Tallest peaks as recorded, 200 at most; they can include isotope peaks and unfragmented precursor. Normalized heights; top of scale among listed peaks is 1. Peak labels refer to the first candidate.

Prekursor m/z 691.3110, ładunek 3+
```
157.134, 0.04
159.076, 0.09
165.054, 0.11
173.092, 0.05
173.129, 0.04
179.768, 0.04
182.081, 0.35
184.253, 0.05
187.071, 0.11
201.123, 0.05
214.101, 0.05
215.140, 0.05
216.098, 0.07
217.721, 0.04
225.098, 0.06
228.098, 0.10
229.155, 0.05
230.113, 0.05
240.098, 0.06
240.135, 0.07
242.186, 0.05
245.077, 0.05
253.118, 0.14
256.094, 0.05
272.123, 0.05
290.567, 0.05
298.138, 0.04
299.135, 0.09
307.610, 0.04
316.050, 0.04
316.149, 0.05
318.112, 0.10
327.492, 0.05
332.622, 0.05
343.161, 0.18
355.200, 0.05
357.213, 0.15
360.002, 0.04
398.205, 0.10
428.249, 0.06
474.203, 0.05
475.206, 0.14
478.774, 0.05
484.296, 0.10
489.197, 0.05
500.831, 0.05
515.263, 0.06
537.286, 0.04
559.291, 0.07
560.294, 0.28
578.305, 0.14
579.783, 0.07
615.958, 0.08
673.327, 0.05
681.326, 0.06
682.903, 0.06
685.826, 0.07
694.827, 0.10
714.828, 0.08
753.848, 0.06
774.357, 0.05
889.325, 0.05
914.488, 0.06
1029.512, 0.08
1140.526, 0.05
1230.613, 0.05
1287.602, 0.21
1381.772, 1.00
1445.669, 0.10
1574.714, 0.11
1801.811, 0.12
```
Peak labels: 182.081: y1; 230.113: internal GTA; 253.118: y2; 489.197: internal PFED; 515.263: b9++; 579.783: b10++; 685.826: b12-H2O++; 694.827: b12++; 714.828: b13-NH3++; 914.488: b8; 1029.512: b9; 1287.602: b11; 1445.669: b13; 1574.714: b14; 1801.811: b17-H2O
Sequence: KNARAPFEDEETGESGTAY (99%)
Calculated mass: 2070.9130 Da
Precursor error: -0.9 ppm
Share of listed intensity explained: 25%
Backbone bonds with an ion: 9 of 18
Taxon: Caenorhabditis elegans
Measured neutral mass: 2070.911 Da

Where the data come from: organism=Caenorhabditis elegans. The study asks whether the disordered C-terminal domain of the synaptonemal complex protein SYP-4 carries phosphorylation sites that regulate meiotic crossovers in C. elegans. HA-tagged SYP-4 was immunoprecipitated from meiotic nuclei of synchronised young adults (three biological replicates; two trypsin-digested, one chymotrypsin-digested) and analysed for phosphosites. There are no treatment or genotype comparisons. Peptides were produced with chymotrypsin as the protease.